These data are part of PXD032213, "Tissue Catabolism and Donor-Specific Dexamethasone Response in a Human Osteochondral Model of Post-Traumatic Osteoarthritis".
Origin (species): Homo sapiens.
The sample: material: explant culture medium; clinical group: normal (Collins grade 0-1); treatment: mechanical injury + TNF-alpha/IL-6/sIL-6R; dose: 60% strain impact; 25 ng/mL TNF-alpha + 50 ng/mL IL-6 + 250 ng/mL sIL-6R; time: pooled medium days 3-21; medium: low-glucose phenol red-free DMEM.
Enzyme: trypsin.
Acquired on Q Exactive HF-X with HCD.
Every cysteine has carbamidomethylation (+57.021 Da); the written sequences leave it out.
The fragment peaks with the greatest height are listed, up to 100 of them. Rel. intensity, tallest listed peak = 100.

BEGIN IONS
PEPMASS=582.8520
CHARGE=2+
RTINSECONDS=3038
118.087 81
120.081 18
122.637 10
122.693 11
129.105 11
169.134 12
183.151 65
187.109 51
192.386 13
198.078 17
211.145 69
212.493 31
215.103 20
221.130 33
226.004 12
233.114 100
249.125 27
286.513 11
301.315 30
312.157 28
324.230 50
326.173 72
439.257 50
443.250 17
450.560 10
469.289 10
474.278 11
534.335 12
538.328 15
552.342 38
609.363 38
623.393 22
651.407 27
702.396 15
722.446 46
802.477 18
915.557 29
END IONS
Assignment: LPIIDVAPLDV
ID confidence: 0.99
PTMs: none | Order not fixed by the main ion series: L1-P2, I4-D5, P8-L9
Interpreted peaks: 118.09 -> y1, 183.15 -> a2, 211.15 -> b2, 215.10 -> y2-H2O, 233.11 -> y2, 324.23 -> b3, 326.17 -> PLD internal, 439.26 -> PIID internal, 443.25 -> y4, 534.34 -> b5-H2O, 538.33 -> PIIDV internal, 552.34 -> b5, 609.36 -> PIIDVA internal, 651.41 -> b6, 722.45 -> b7